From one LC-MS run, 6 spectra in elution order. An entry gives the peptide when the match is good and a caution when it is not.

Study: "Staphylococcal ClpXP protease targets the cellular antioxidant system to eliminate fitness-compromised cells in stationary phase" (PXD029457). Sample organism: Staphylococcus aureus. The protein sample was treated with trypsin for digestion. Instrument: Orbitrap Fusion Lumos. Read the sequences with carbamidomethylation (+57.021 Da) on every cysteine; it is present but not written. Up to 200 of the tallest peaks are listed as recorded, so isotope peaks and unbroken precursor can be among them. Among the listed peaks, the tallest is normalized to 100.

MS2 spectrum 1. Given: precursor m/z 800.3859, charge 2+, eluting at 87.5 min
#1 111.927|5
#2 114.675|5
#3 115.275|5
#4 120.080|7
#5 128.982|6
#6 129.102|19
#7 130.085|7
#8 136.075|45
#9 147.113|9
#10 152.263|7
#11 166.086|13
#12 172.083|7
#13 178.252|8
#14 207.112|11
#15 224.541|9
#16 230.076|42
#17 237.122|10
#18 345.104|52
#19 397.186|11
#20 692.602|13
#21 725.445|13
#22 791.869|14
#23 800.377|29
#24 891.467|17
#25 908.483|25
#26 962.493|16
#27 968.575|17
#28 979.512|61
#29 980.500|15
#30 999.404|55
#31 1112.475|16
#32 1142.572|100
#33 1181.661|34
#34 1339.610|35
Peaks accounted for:
147.113	y1
908.483	y8
979.512	y9
1142.572	y10
230.076	b2
345.104	b3
999.404	b9
1112.475	b10
1339.610	b12
129.102	y1-H2O
130.085	y1-NH3
891.467	y8-NH3
962.493	y9-NH3
791.869	precursor-NH3(2+)
800.377	precursor(2+)
136.075	Y immonium
Candidate: NDDLYAGIDLINNK plus a sodium ion in place of a proton (+21.982 Da), site not determined
Chance of being right: 0.90
Alternative assignments: n/a

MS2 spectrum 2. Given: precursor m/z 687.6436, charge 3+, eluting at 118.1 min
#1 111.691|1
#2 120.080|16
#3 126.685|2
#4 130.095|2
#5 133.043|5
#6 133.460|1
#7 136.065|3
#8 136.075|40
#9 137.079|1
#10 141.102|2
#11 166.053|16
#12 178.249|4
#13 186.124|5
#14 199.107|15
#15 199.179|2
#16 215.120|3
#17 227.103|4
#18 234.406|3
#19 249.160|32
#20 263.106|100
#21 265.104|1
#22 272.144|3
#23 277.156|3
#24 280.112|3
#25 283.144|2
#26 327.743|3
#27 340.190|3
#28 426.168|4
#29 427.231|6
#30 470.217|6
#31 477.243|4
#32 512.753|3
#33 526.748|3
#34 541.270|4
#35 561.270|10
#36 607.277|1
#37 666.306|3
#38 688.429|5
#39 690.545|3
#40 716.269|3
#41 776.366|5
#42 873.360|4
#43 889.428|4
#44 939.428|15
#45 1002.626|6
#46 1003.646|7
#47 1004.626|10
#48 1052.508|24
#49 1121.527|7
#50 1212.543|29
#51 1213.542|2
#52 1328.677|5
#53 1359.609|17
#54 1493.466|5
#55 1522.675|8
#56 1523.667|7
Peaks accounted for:
166.053	y1
263.106	y2
426.168	y3
277.156	b2
1052.508	b9
526.748	b9(2+)
1328.677	b11
199.107	y2-CH4SO
939.428	b15-H2O(2+)
249.160	a2
666.306	precursor-CH4SO(3+)
227.103	internal-PE
477.243	internal-ELPH
120.080	F immonium
133.043	C(cam) immonium
136.075	Y immonium
137.079	Y immonium iso1
Candidate: LYPELPHSDYICFYPM[Oxidation]
Chance of being right: 0.75
Alternative assignments: n/a

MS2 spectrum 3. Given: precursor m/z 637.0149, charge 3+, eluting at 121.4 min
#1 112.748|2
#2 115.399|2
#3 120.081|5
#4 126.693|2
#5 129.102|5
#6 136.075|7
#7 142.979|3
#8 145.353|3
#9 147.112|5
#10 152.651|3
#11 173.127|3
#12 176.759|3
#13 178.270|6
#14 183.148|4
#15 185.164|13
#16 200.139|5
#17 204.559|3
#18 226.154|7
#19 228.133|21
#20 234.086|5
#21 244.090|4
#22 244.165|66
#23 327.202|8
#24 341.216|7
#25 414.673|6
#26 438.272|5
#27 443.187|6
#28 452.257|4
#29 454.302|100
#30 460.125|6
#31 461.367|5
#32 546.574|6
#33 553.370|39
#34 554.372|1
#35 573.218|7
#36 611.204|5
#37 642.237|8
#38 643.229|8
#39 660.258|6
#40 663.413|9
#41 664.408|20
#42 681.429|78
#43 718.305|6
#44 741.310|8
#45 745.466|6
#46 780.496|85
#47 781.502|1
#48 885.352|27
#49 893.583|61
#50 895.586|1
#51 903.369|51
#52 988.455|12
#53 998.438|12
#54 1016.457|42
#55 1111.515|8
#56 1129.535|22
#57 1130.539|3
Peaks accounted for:
147.112	y1
244.165	y2
454.302	y4
553.370	y5
681.429	y6
341.216	y6(2+)
780.496	y7
893.583	y8
228.133	b2
573.218	b5
903.369	b9
1016.457	b10
1129.535	b11
129.102	y1-H2O
226.154	y2-H2O
664.408	y6-NH3
642.237	b6-H2O
643.229	b6-NH3
741.310	b7-H2O
885.352	b9-H2O
998.438	b10-H2O
1111.515	b11-H2O
200.139	a2
988.455	a10
327.202	internal-VQV
438.272	internal-QVPL
554.372	y5 iso1
781.502	y7 iso1
1130.539	b11 iso1
Candidate: LNN[Deamidated]DDSVSGILVQVPLPK
Chance of being right: 0.90
Alternative assignments: n/a

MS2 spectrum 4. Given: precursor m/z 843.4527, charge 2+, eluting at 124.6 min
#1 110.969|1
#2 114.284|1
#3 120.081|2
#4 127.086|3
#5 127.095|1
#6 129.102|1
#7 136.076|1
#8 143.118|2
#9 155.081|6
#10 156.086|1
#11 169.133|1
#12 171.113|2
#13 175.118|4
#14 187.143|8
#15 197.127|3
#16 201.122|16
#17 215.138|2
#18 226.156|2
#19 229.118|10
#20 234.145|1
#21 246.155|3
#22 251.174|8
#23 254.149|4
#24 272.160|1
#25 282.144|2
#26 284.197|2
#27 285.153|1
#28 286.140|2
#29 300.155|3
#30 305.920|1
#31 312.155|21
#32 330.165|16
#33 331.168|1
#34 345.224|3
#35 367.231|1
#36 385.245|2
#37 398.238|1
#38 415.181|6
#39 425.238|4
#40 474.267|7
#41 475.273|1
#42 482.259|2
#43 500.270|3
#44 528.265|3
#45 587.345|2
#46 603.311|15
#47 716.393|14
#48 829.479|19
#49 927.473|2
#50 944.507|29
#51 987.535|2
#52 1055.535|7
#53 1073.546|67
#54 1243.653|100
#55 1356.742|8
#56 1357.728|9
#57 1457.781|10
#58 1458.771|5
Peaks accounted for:
175.118	y1
246.155	y2
345.224	y3
474.267	y4
603.311	y5
716.393	y6
829.479	y7
944.507	y8
1073.546	y9
1243.653	y10
1356.742	y11
1457.781	y12
229.118	b2
330.165	b3
927.473	y8-NH3
1055.535	y9-H2O
312.155	b3-H2O
425.238	b4-H2O
201.122	a2
171.113	internal-VA
187.143	internal-IT-CO
197.127	internal-IT-H2O
215.138	internal-IT
272.160	internal-K[Acetyl]E-CO
282.144	internal-K[Acetyl]E-H2O
284.197	internal-IK[Acetyl]
300.155	internal-K[Acetyl]E
367.231	internal-TIK[Acetyl]-H2O
385.245	internal-TIK[Acetyl]
415.181	internal-K[Acetyl]ED
528.265	internal-IK[Acetyl]ED
143.118	K(ac) immonium
331.168	b3 iso1
475.273	y4 iso1
Candidate: DITIK[Acetyl]EDLIEEVAR
Chance of being right: 0.90
Alternative assignments: n/a

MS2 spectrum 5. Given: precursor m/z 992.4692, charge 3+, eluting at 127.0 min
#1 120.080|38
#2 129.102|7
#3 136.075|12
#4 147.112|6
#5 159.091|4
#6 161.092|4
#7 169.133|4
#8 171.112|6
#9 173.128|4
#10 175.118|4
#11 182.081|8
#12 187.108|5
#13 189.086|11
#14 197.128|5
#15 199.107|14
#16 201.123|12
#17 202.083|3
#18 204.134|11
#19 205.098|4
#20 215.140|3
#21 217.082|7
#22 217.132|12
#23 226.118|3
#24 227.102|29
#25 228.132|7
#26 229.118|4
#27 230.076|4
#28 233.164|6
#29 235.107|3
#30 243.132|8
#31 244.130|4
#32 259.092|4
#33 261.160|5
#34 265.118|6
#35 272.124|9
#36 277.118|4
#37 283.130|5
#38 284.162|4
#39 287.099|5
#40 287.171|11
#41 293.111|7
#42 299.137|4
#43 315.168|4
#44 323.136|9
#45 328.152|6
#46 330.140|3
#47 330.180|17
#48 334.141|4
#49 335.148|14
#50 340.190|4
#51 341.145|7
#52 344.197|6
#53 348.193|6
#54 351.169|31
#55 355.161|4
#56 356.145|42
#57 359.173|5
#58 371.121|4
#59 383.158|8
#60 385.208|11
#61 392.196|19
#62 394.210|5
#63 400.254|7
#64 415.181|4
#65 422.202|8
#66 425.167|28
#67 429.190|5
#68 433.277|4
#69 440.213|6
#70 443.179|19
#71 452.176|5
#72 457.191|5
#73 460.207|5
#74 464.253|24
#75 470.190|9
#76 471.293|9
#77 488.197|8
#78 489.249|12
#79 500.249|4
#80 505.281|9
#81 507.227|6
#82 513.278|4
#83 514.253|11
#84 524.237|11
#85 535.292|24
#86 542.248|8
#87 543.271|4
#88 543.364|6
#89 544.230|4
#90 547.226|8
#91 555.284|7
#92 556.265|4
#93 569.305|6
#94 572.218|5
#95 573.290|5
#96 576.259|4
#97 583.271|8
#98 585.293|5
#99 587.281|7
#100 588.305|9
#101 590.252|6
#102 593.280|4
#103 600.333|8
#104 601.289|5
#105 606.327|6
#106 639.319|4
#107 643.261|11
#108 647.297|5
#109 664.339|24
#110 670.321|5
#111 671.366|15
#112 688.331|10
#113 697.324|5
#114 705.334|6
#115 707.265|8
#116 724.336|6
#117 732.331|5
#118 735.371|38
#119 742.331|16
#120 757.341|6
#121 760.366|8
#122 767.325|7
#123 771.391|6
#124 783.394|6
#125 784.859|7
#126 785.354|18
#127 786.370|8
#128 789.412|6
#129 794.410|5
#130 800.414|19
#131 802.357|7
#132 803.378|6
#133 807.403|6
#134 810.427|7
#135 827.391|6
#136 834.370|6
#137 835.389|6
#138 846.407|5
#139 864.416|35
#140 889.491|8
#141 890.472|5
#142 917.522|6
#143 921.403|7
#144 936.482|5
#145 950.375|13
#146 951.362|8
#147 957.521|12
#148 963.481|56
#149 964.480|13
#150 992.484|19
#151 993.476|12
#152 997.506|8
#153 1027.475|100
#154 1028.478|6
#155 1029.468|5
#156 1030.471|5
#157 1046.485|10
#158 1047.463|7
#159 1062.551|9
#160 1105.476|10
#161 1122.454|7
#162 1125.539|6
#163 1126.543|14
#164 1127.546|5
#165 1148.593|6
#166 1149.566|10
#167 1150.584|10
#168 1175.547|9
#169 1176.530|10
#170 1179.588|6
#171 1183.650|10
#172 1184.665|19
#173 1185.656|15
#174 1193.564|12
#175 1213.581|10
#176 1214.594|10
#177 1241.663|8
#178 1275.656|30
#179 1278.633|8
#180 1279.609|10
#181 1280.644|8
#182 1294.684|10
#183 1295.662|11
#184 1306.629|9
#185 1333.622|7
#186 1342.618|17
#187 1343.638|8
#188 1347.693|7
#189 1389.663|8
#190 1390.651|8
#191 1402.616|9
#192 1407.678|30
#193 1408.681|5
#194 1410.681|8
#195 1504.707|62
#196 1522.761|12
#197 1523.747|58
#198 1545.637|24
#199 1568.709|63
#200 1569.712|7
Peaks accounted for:
147.112	y1
204.134	y2
351.169	y3
464.253	y4
535.292	y5
664.339	y6
735.371	y7
864.416	y8
1027.475	y9
1126.543	y10
1213.581	y11
1342.618	y12
1568.709	y14
784.859	y14(2+)
835.389	y15(2+)
217.082	b2
488.197	b5
802.357	b8
1046.485	b10
1306.629	b12
1407.678	b13
129.102	y1-H2O
187.108	y2-NH3
287.171	y3-CH4SO
334.141	y3-NH3
400.254	y4-CH4SO
471.293	y5-CH4SO
600.333	y6-CH4SO
800.414	y8-CH4SO
846.407	y8-H2O
963.481	y9-CH4SO
1062.551	y10-CH4SO
1504.707	y14-CH4SO
371.121	b4-H2O
470.190	b5-H2O
583.271	b6-H2O
1176.530	b11-NH3
1389.663	b13-H2O
189.086	a2
460.207	a5
1278.633	a12
171.112	internal-TP-CO
173.128	internal-IS-CO
197.128	internal-LT-H2O
199.107	internal-TP
201.123	internal-IS
202.083	internal-SN
215.140	internal-LT
227.102	internal-PE
233.164	internal-FL-CO
259.092	internal-EE
261.160	internal-FL
265.118	internal-YE-CO
272.124	internal-N[Deamidated]GV
293.111	internal-YE
299.137	internal-SNP
315.168	internal-ISN
328.152	internal-TPE
356.145	internal-PEE
359.173	internal-NPF
385.208	internal-N[Deamidated]GVI
392.196	internal-PFF
443.179	internal-PEES
457.191	internal-TPEE
505.281	internal-PFFL
542.248	internal-PEESV
606.327	internal-PFFLT
120.080	F immonium
136.075	Y immonium
964.480	y9-CH4SO iso1
1028.478	y9 iso1
1127.546	y10 iso1
1214.594	y11 iso1
1408.681	b13 iso1
1569.712	y14 iso1
Candidate: SEN[Deamidated]GVISNPFFLTPEESVYEAEALM[Oxidation]GK
Chance of being right: 0.90
Alternative assignments: n/a

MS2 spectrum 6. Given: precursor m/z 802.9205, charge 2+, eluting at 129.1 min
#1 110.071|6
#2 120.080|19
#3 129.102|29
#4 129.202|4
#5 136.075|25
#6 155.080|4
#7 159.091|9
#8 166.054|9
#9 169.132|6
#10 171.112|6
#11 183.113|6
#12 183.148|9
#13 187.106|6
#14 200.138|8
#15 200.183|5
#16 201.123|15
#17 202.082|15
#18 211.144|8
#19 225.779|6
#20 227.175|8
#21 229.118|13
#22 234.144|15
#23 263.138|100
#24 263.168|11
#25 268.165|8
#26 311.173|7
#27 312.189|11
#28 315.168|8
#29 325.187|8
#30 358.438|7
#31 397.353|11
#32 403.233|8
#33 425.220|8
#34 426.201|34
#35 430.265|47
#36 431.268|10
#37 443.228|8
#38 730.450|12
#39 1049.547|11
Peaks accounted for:
263.138	y2
426.201	y3
1049.547	y9
202.082	b2
315.168	b3
443.228	b5
425.220	b5-H2O
171.112	internal-IG
227.175	internal-LI
268.165	internal-PGI
120.080	F immonium
136.075	Y immonium
Candidate: SNIGALIENPGIYPF
Chance of being right: 0.85
Alternative assignments: n/a